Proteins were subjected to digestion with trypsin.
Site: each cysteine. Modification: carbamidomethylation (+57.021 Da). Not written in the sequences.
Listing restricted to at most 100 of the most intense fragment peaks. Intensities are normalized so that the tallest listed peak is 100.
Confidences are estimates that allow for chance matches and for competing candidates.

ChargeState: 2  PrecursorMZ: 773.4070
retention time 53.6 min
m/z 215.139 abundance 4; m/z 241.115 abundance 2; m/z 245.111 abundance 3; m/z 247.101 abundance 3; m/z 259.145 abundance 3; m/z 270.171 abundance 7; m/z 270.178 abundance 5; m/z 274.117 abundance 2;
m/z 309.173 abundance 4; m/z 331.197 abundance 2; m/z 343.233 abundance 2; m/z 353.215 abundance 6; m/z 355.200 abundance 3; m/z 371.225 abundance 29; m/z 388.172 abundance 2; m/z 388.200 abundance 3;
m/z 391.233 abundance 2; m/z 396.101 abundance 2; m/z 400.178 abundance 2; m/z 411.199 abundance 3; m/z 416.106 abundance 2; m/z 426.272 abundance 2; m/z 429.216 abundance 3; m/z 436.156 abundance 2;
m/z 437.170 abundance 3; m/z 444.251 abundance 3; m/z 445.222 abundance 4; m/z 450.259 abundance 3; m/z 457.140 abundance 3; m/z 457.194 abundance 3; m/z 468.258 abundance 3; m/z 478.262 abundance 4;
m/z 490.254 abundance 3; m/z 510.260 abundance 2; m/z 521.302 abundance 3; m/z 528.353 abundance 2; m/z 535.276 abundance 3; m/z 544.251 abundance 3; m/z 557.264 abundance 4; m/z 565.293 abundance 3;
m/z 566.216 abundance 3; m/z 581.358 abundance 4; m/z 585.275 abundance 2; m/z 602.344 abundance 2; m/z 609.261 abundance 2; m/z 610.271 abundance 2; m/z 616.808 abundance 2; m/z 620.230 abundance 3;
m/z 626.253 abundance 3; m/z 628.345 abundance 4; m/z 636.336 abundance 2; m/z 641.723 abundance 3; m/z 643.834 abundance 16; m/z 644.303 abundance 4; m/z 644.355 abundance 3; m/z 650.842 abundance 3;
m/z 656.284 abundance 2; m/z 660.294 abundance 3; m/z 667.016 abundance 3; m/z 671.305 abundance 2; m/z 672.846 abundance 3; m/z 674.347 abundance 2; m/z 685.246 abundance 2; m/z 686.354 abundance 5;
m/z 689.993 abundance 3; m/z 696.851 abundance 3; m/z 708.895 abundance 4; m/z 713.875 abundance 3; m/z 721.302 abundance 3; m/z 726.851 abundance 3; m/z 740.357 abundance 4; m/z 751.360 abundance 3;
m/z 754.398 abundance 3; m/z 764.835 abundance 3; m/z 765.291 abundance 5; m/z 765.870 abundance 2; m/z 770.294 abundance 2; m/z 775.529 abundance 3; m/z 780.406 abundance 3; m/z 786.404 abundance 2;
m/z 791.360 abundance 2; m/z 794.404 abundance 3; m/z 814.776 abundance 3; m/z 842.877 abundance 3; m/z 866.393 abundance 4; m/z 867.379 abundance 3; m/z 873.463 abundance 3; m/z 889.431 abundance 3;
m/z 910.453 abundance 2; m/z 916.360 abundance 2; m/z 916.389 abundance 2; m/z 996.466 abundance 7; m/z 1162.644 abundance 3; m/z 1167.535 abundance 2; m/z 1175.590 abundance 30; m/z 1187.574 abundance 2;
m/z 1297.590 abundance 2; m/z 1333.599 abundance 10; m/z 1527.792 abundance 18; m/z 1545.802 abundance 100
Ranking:
1) EKLPIVDDDFNLK, probability 0.99
Modifications: none
Elemental formula: C70H112N16O23
Monoisotopic mass: 1544.8086 Da
Precursor mass error: -5.9 ppm
Explained intensity: 39%
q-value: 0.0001
Peak labels: 241.12 b2-NH3; 343.23 a3; 353.22 b3-H2O; 371.23 b3; 521.30 y4; 581.36 b5; 636.34 y5; 708.90 y12²⁺; 751.36 y6; 866.39 y7; 1175.59 y10; 1545.80 prec